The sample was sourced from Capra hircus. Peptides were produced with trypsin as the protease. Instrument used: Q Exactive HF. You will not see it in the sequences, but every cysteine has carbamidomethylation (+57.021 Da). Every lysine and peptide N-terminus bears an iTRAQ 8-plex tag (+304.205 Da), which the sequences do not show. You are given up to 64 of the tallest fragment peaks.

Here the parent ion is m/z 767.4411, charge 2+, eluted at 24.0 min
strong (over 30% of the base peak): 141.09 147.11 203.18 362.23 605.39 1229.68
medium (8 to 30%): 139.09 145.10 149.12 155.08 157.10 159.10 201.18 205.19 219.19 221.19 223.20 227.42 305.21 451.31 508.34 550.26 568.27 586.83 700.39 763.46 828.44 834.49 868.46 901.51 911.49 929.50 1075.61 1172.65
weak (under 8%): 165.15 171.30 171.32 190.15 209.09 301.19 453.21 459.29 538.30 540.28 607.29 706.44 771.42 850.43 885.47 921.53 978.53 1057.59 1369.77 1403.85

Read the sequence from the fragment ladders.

The precursor's neutral mass is 1532.868 Da, given m/z 767.4411 and charge 2+.

The y series is read from the C-terminus and starts from water plus a proton (19.018):
y1 451.31: +432.29 = K(+304.21)
y2 508.34: +57.03 = G
y3 605.39: +97.05 = P
y4 706.44: +101.05 = T
y5 763.46: +57.02 = G
y6 834.49: +71.03 = A
y7 921.53: +87.04 = S
y8 978.53: +57.00 = G
y10 1172.65: +194.12 = tentatively P + P
Whole peptide (MH+) minus the last y ion: 361.22 = G with the terminal +304.21

The b-ion series, read from the N-terminus, with a start of 1.007 (one proton):
b1 362.23: +361.22 = G with the terminal +304.21
b2 459.29: +97.06 = P
b ion 700.39: +241.10 = an unassigned stretch
b ion 771.42: +71.03 = A
b ion 828.44: +57.02 = G
b ion 929.50: +101.06 = T
Last b ion to whole peptide (MH+, less water): 586.36 = an unassigned stretch

Given the precursor mass, the b ion at 459.29 and the y ion at 978.53 break bonds that are 97.06 apart: P

Peptide match GPPGSAGTPGK; calc. mass 1532.877 Da.

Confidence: firm, 99%
Assigned peaks: {"605.39": "y3", "362.23": "b1", "451.31": "y1", "586.83": "y10 2+", "1172.65": "y10", "305.21": "whole tag", "1075.61": "y9", "763.46": "y5", "929.50": "b8", "834.49": "y6", "828.44": "b7", "911.49": "b8-H2O", "155.08": "int. PG", "508.34": "y2", "700.39": "b5", "771.42": "b6", "459.29": "b2", "706.44": "y4", "1057.59": "y9-H2O", "921.53": "y7", "978.53": "y8", "538.30": "y9 2+"}